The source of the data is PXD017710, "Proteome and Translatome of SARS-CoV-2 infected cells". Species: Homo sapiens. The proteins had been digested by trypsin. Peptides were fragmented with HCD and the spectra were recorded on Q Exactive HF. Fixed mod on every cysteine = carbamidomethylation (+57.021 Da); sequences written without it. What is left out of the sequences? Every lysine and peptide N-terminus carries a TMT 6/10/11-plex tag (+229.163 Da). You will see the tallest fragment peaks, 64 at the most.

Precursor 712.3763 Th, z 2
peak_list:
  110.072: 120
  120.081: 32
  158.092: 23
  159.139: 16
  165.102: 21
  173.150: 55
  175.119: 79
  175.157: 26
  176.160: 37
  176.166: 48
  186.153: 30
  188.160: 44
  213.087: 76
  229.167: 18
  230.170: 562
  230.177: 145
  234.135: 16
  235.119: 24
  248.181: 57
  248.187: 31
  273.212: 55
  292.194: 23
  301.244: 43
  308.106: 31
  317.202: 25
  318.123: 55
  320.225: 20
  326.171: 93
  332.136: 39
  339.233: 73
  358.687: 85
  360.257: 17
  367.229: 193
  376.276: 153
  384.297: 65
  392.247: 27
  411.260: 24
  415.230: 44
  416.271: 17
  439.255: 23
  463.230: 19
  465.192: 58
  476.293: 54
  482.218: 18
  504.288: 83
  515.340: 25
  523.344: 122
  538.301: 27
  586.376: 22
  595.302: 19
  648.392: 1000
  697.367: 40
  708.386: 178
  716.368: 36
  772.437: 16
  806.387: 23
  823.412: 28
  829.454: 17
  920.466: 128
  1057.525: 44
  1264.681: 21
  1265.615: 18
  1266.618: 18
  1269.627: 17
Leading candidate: HHPDLIFCR
Assignment confidence: firm
Mods: only the fixed ones
Chemical formula: C61[13C]4H99N18[15N]O15S
Calculated mass: 1422.7393 Da
Intensity explained: 45%
Bond coverage: 7 of 8
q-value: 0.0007
From protein: PHD finger-like domain-containing protein 5A (PHF5A, Q7RTV0)
Location: 4-12
Organism: Homo sapiens
Precursor neutral mass: 1422.738 Da
Ion assignments:
* 110.072 = imm H
* 120.081 = imm F
* 158.092 = y1-17
* 175.119 = y1
* 230.170 = whole tag
* 318.123 = y2-17
* 326.171 = PDL internal
* 339.233 = a1
* 358.687 = b4^2
* 367.229 = b1
* 415.230 = b5^2
* 439.255 = PDLI internal
* 463.230 = HPDL internal
* 465.192 = y3-17
* 476.293 = a2
* 482.218 = y3
* 504.288 = b2
* 595.302 = y4
* 708.386 = y5
* 716.368 = b4
* 806.387 = y6-17
* 823.412 = y6
* 829.454 = b5
* 920.466 = y7
* 1057.525 = y8